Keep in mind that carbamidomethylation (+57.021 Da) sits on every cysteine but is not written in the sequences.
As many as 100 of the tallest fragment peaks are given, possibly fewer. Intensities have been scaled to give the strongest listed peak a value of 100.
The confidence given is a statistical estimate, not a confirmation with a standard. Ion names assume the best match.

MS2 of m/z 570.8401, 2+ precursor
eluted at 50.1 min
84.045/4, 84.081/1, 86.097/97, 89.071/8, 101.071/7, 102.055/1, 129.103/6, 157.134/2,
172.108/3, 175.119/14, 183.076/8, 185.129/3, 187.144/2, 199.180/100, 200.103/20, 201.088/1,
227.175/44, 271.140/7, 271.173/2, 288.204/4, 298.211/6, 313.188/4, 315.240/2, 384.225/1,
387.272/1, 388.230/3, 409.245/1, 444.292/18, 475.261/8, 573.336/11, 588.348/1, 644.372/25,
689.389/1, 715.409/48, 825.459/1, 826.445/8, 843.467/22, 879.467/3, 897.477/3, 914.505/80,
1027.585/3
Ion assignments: y1 +R = 175.12, y2 +L = 288.20, y3 +V = 387.27, y4 +G = 444.29, y5 +E = 573.34, y6 +A = 644.37, y7 +A = 715.41, y8 +Q = 843.47, y9 +A = 914.51, y10 +I = 1027.59, b2 +LI = 227.18, b3 +A = 298.21, y2-NH3 = 271.17, y8-H2O = 825.46, y8-NH3 = 826.45, y9-NH3 = 897.48, b4-NH3 = 409.25, a2 = 199.18, internal IA-CO = 157.13, internal AQ-CO = 172.11, internal AE-H2O = 183.08, internal IA = 185.13, internal AQ = 200.10, internal AE = 201.09, internal AQA = 271.14, internal IAQ = 313.19, internal IAQA = 384.23, Imm-E-H2O = 84.05, Imm-L/I = 86.10, Imm-Q = 101.07, Imm-E = 102.06
Matches:
- LIAQAAEGVLR [very strong, 99%]
PTMs: none | Calculated mass: 1139.6663 Da | Precursor mass error: -0.5 ppm | Intensity explained: 94% | Cleavages seen: 10 of 10 | Residues whose order the peaks leave open: none
Apparently also in the isolation window: MKFEQDELTISGGVR, charge 3, m/z 570.62; its peaks: y4 = 388.23, y5 = 475.26, y6 = 588.35, y7 = 689.39

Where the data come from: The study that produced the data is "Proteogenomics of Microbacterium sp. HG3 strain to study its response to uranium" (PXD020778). The biological material was derived from Microbacterium sp. Digestion was done with trypsin. Spectra from Q Exactive HF.